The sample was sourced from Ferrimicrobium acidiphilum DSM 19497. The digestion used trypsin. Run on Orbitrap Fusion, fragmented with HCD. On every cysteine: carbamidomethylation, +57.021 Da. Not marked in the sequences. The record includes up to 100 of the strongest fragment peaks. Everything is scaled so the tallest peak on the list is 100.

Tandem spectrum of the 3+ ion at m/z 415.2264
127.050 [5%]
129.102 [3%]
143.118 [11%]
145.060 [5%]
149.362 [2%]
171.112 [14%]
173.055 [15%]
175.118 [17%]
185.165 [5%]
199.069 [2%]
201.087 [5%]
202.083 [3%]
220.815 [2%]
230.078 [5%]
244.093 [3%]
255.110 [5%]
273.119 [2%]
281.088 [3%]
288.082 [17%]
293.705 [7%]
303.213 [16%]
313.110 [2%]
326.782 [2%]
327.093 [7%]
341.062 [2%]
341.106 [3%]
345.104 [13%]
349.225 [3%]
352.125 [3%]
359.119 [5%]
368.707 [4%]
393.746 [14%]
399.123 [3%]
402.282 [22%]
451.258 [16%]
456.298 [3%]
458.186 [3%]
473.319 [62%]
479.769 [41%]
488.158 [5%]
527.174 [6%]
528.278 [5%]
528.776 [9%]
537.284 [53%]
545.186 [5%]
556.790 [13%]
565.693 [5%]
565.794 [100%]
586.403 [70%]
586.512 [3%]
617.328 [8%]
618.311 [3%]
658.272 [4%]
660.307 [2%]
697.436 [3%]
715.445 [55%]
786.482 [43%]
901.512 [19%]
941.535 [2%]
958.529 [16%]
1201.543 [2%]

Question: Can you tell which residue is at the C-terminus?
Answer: Arginine, symbol R.

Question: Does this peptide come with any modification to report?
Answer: Yes, the peptide carries deamidation on N3.

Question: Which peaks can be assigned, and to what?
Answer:
143.118 → a2
145.060 → internal-GN[Deamidated]-CO
171.112 → b2
173.055 → internal-GN[Deamidated]
175.118 → y1
201.087 → internal-AE
230.078 → internal-GN[Deamidated]G
244.093 → internal-GDA
288.082 → internal-N[Deamidated]GD
293.705 → y5++
303.213 → y2
345.104 → internal-GN[Deamidated]GD
349.225 → y6-H2O++
359.119 → internal-N[Deamidated]GDA
393.746 → y7++
402.282 → y3
451.258 → y8++
456.298 → y4-NH3
458.186 → b5
473.319 → y4
479.769 → y9++
528.278 → y10-H2O++
528.776 → y10-NH3++
537.284 → y10++
556.790 → y11-H2O++
565.794 → y11++
586.403 → y5
658.272 → b7
697.436 → y6-H2O
715.445 → y6
786.482 → y7
901.512 → y8
958.529 → y9

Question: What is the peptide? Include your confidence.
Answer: LGN[Deamidated]GDAELAVKR, probability 99%

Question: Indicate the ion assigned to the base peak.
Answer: The ion y11++ accounts for m/z 565.794: the last 11 residues (GNGDAELAVKR), charge 2+.

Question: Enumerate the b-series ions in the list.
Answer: b2, b5 and b7.

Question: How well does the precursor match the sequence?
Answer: With a calculated m/z of 415.2262, the error comes to +0.4 ppm.